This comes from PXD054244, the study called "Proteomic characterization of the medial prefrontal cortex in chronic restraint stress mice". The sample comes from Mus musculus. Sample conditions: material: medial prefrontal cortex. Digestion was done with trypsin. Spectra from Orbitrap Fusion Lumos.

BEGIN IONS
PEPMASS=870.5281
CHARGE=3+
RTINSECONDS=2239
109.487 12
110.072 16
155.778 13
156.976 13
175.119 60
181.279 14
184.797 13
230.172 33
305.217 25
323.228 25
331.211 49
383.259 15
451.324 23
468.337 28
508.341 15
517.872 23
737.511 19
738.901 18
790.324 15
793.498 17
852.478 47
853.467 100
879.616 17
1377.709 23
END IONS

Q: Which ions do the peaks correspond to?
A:
175.119 y1
305.217 intact tag
468.337 b3(2+)
517.872 b4(2+)
737.511 b1
738.901 y9(2+)
793.498 y3
1377.709 y8

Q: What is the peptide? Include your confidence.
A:
1. [TMTpro]-K[TMTpro]VVVVVPNEEDWK[TMTpro]R - 99%

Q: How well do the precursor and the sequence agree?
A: We calculate m/z 870.5247, so the error is +3.9 ppm.

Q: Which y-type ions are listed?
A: y1, y3, y8 and y9.